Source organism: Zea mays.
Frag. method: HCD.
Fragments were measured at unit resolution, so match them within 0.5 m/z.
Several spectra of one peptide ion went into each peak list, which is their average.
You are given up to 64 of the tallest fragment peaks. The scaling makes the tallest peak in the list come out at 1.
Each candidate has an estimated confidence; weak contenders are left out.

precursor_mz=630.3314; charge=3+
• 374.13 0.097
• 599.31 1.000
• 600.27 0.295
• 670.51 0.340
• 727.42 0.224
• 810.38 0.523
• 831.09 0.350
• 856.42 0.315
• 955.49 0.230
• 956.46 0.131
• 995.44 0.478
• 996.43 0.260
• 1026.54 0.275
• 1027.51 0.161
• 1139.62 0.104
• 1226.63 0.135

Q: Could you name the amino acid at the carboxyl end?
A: Arginine, R.

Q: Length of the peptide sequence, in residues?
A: Length: 19 residues.

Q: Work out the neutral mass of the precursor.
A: Multiplying (m/z − 1.00728) by 3 gives a neutral mass of 1887.972 Da.

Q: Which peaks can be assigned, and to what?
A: 374.13: y(4), 599.31: y(7) +PGA, 727.42: y(8) +K, 856.42: y(9) +E, 955.49: y(10) +V, 1026.54: y(11) +A, 1139.62: y(12) +L, 1226.63: y(13) +S, 670.51: y(14)++ +L, 831.09: y(17)++ +SSM(ox), 600.27: y(7) 13C, 956.46: y(10) 13C, 1027.51: y(11) 13C

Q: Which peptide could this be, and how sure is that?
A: DLSSM(ox)LSLAVEKPGAAAGR
Confidence: confident, 99%

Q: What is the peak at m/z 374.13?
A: The signal at m/z 374.13 corresponds to y(4), namely the last 4 residues (AAGR), charge 1+.

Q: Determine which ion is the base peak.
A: Identity of m/z 599.31: y(7) - the last 7 residues (PGAAAGR), charge 1+.

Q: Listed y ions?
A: y4, y7, y8, y9, y10, y11, y12, y13, y14 and y17.